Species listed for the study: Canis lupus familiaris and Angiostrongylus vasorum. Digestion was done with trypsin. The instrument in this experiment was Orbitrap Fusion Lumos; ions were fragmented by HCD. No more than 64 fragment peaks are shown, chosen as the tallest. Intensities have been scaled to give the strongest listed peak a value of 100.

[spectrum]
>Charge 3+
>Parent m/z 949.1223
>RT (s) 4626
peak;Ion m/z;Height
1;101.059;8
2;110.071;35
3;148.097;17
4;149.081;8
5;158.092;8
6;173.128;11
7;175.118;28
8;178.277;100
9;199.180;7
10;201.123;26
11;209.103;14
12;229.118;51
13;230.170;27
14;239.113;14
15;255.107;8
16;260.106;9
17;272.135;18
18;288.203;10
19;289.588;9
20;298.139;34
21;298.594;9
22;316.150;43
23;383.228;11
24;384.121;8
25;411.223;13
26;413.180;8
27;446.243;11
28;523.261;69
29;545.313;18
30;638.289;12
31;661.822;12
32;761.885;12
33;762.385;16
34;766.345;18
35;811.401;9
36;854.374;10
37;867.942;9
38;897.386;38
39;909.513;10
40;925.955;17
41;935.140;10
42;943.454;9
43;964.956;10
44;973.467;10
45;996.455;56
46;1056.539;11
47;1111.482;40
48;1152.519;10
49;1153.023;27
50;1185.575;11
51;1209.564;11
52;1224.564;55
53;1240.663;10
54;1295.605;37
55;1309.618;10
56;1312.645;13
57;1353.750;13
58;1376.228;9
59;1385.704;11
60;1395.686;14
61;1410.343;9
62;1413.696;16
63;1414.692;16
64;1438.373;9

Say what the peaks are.
175.12 -> y1 +R, 523.26 -> y4 +SFN, 638.29 -> y5 +D, 766.35 -> y6 +Q, 897.39 -> y7 +M, 996.46 -> y8 +V, 1111.48 -> y9 +D, 1224.56 -> y10 +L, 1295.61 -> y11 +A, 973.47 -> y16²⁺, 1152.52 -> y19²⁺ +END, 229.12 -> b2 +ID, 316.15 -> b3 +S, 1056.54 -> b9, 1312.65 -> b11 +QQ, 1413.70 -> b12 +T, 811.40 -> b14²⁺ +HA, 867.94 -> b15²⁺ +L, 158.09 -> y1-NH3, 272.14 -> y2-NH3, 964.96 -> y16-NH3²⁺, 298.14 -> b3-H2O, 411.22 -> b4-H2O, 1395.69 -> b12-H2O, 201.12 -> a2, 1385.70 -> a12, 943.45 -> precursor-NH3³⁺, 209.10 -> internal HA, 239.11 -> internal TH, 260.11 -> internal MQ, 110.07 -> H immonium, 1153.02 -> y19²⁺+i, 1414.69 -> b12+i

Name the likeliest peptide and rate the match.
1. IDSLLENDRQQTHALDVMQDSFNR [almost certain]

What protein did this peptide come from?
Clusterin (CLU, P25473, Canis lupus), residues 159 to 182.